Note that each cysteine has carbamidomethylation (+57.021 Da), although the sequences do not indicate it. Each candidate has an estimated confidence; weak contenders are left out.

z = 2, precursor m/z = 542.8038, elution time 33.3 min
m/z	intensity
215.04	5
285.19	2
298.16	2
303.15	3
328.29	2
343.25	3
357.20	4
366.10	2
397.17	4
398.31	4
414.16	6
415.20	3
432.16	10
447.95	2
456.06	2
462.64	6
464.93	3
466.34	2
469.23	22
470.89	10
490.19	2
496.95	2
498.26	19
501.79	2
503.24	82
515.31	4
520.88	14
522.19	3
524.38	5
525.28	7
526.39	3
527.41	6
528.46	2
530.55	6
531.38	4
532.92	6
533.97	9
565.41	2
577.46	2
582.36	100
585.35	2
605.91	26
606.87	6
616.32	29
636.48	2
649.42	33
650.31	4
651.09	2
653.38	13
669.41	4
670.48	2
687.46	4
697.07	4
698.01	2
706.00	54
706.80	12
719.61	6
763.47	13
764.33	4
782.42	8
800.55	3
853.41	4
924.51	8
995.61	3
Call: GVQLAIAEAAAA - 99%
Modifications: none; Explained intensity: 48%; From protein: Possible arylsulfatase AtsD (Aryl-sulfate sulphohydrolase) (Arylsulphatase) (atsD, I6XVW9); Peptide ends: one end was not made by the enzyme; Stretches of unproven order: G1-Q3
Interpreted peaks:
* 303.15 = y4
* 414.16 = y5-H2O
* 432.16 = y5
* 469.23 = b5
* 503.24 = y6
* 533.97 = parent-H2O(2+)
* 565.41 = b6-NH3
* 582.36 = b6
* 616.32 = y7
* 653.38 = b7
* 669.41 = y8-H2O
* 670.48 = y8-H2O+i
* 687.46 = y8
* 800.55 = y9
* 853.41 = b9
* 924.51 = b10
* 995.61 = b11

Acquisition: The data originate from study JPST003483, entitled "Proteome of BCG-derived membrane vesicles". Sample organism: Mycobacterium tuberculosis variant bovis BCG. Vesicle proteins (10 µg) separated by 12% SDS-PAGE, Coomassie stained, 4 gel pieces per lane excised, reduced, alkylated, trypsin in-gel digested; nanoLC-MS/MS on Orbitrap Velos Pro with Advance UHPLC. Protein digestion was performed with trypsin. Which instrument? LTQ Orbitrap Velos Pro. The fragment scans are low resolution (about ±0.5 m/z).